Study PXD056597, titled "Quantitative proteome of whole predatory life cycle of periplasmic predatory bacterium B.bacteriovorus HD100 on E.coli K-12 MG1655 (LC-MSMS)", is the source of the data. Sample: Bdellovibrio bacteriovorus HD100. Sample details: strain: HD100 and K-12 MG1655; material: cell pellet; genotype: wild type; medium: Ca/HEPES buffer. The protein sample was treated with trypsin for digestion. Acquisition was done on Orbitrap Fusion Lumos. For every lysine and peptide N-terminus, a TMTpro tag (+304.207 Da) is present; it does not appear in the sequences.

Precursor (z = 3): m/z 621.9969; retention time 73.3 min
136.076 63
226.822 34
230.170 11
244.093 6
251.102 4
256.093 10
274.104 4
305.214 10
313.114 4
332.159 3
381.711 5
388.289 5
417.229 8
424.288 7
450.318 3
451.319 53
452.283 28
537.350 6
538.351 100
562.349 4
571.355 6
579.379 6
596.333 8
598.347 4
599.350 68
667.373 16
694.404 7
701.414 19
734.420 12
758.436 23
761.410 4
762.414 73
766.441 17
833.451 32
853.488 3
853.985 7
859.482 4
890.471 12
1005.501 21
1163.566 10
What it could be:
#1 FFYAGDTGYSK, very strong, 99%
Mods: only the fixed ones | Chemical formula: C76[13C]14H128N14[15N]4O24 | Calculated mass: 1862.9700 Da | Share of listed intensity explained: 79% | Backbone bonds with an ion: 10 of 10 | Protein match: Hypothetical metallo hydrolase (Bd2858, Q6MJC3) | Protein's organism: Bdellovibrio bacteriovorus | Precursor neutral mass: 1862.969 Da | Order not shown by the fragments: none
Labelled peaks:
ion	m/z
immonium Y	136.076
int. AGD	244.093
int. YS	251.102
int. GDT-18	256.093
int. GDT	274.104
whole tag	305.214
a1	424.288
y1	451.319
b1	452.283
y2	538.351
a2	571.355
b2	599.350
y3	701.414
a3	734.420
y4	758.436
b3	762.414
b4	833.451
y5	859.482
b5	890.471
b6	1005.501
b8	1163.566